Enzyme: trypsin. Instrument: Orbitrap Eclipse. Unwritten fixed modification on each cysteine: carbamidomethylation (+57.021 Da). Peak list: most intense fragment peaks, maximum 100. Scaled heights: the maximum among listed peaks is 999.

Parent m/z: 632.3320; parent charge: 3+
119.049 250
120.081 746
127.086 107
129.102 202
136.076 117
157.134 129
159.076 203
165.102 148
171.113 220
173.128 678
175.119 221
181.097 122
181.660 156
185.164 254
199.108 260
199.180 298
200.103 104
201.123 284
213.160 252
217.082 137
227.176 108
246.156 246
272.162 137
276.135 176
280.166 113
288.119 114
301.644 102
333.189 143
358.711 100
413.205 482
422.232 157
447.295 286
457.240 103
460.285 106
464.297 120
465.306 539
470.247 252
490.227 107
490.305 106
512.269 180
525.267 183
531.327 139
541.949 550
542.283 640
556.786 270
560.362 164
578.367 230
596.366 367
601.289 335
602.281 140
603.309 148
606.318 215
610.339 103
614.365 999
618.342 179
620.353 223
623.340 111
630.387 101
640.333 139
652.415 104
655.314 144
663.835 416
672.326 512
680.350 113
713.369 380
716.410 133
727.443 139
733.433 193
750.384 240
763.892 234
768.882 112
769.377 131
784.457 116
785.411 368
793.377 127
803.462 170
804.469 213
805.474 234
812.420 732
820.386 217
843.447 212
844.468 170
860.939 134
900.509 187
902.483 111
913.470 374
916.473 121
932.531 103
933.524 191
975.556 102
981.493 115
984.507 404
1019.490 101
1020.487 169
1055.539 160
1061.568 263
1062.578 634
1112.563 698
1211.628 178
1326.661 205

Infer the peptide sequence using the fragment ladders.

Precursor neutral mass is 1893.974 Da (m/z 632.3320, charge state 3+).

y series (read from the C-terminus; start 19.018, water plus a proton):
y1 175.119: +156.101 = R
y2 246.156: +71.037 = A
y3 333.189: +87.033 = S
y4 470.247: +137.058 = H
y5 601.289: +131.042 = M
y6 672.326: +71.037 = A
y7 785.411: +113.085 = L/I
y8 913.470: +128.059 = Q
y9 984.507: +71.037 = A
y10 1055.539: +71.032 = A
y11 1112.563: +57.024 = G
y12 1211.628: +99.065 = V
y13 1326.661: +115.033 = D
From the last y ion up to MH+: 568.32 = an unread stretch

b series, N-terminal end first, starting from the mass of a proton (1.007):
b2 159.076: +158.069 = a gap that fits A + S, or G + T (order open)
b3 272.162: +113.086 = L/I

The complement of y 1326.661 lies 297.17 from b 272.162: an unread stretch

Together the steps give [158.069]L[297.17]DVGAAQLAMHSAR, with each open stretch written as its mass. I and L are not distinguished.

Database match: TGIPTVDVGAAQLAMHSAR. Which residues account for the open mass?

TG accounts for the 158.069 gap (calc. 158.069).
PTV accounts for the 297.17 gap (calc. 297.169).
Its calculated mass is 1893.973 Da, and the precursor gives 1893.974.

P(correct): 0.99
Explained peaks: b2 (159.076); y1 (175.119); int GAA (200.103); y2 (246.156); b3 (272.162); y3 (333.189); int PTVD (413.205); y8^2+ (457.240); y4 (470.247); int PTVDV (512.269); y16^3+ (541.949); y16^3+ 13C (542.283); y11^2+ (556.786); y5 (601.289); y12^2+ (606.318); y13-NH3^2+ (655.314); y13^2+ (663.835); y6 (672.326); y14^2+ (713.369); y15^2+ (763.892); y7 (785.411); y16^2+ (812.420); b18^2+ (860.939); y8 (913.470); y9 (984.507); y10 (1055.539); y11 (1112.563); y12 (1211.628); y13 (1326.661)